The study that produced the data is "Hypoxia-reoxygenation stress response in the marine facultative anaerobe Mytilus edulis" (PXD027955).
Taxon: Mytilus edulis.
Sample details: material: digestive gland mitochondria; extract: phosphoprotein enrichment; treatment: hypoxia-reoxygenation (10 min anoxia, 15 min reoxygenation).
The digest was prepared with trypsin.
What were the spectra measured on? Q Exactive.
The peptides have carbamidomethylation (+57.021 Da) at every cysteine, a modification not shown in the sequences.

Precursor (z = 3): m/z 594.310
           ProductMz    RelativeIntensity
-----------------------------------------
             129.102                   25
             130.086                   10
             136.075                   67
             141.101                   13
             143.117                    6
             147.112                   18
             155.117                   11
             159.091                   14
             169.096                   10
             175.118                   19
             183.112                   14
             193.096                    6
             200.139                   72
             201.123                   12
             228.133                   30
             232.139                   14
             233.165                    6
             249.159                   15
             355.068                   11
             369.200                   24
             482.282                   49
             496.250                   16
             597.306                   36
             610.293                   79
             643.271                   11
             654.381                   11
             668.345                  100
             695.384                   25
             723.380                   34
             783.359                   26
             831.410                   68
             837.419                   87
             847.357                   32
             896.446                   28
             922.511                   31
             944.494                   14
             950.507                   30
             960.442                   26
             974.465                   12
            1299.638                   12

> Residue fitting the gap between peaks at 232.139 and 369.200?
The residue matching the gap of 137.061 is histidine (H), residue mass 137.059.

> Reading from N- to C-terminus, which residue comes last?
Arginine (R)

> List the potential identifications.
(pyro)-QRVENLNLYADIHGR, probability 99%

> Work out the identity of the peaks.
{"136.075": "Y immonium", "175.118": "y1", "200.139": "NL-CO internal", "228.133": "NL internal", "232.139": "y2", "369.200": "y3", "482.282": "y4", "496.250": "b4", "597.306": "y5", "610.293": "b5", "668.345": "y6", "695.384": "a6", "723.380": "b6", "831.410": "y7", "837.419": "b7", "922.511": "a8", "944.494": "y8", "950.507": "b8", "1299.638": "b11"}

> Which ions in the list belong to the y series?
y1, y2, y3, y4, y5, y6, y7 and y8.

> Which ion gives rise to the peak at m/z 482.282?
m/z: 482.282 | Ion: y4 | Description: the last 4 residues (IHGR), charge 1+

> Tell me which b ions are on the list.
b4, b5, b6, b7, b8 and b11.

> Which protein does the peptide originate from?
Translocon-associated protein subunit delta (MEDL_66178, A0A8S3VLV0), residues 51 to 65.